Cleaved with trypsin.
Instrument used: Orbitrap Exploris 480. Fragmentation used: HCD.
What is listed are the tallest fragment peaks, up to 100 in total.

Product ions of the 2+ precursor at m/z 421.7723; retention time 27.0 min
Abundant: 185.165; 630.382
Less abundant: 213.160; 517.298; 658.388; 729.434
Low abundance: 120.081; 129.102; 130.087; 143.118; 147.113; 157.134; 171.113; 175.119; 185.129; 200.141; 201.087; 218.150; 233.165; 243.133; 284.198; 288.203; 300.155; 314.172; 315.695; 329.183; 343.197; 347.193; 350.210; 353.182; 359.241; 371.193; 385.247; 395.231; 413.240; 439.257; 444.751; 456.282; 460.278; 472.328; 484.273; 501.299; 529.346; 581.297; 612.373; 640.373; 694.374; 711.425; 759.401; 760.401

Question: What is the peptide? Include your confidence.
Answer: LVLGLEAK
Assignment confidence: almost certain, 99%

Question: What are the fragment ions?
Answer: 147.113 y1, 218.150 y2, 347.193 y3, 460.278 y4, 517.298 y5, 630.382 y6, 315.695 y6(2+), 213.160 b2, 129.102 y1-H2O, 130.087 y1-NH3, 200.141 y2-H2O, 329.183 y3-H2O, 612.373 y6-H2O, 185.165 a2, 143.118 internal LG-CO, 171.113 internal LG, 201.087 internal EA, 243.133 internal LE, 284.198 internal LGL, 300.155 internal GLE, 314.172 internal LEA, 371.193 internal GLEA, 413.240 internal LGLE

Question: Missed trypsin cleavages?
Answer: None present.

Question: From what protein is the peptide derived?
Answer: Glyceraldehyde-3-phosphate dehydrogenase (NADP(+)) (Celly_2751, F0RAZ1, Cellulophaga lytica), residues 270 to 277.

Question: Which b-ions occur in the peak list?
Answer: b2.